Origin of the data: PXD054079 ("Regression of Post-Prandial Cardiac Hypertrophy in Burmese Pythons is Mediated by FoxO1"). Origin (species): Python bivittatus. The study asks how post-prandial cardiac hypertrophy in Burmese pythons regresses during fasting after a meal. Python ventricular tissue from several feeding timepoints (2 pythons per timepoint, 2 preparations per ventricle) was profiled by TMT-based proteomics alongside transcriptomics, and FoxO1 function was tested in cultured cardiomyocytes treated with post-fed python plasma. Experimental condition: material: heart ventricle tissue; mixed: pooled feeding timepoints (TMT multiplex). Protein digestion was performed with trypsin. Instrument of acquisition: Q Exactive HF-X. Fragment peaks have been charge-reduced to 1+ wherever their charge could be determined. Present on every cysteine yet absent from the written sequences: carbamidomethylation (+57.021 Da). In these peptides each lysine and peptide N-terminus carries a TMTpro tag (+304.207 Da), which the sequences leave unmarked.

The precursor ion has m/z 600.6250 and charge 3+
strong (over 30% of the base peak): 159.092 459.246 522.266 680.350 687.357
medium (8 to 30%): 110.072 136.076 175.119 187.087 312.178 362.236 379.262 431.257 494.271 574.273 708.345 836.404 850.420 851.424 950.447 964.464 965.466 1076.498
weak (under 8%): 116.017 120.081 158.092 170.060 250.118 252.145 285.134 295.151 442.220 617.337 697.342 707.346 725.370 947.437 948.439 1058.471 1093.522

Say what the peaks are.
175.119 [y1 +R] | 312.178 [y2 +H] | 459.246 [y3 +F] | 574.273 [y4 +D] | 687.357 [y5 +L] | 850.420 [y6 +Y] | 964.464 [y7 +N] | 362.236 [b1 +G] | 522.266 [b2 +C] | 708.345 [b3 +W] | 836.404 [b4 +Q] | 950.447 [b5 +N] | 158.092 [y1-NH3] | 295.151 [y2-NH3] | 442.220 [y3-NH3] | 947.437 [y7-NH3] | 494.271 [a2] | 680.350 [a3] | 285.134 [FH internal] | 110.072 [immonium H] | 120.081 [immonium F] | 136.076 [immonium Y] | 159.092 [immonium W]

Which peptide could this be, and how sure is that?
GCWQNYLDFHR
Chance of being right: 0.99

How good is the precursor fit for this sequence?
The error is -0.1 ppm, given a calculated m/z of 600.6251.

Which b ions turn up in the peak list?
b1, b2, b3, b4 and b5.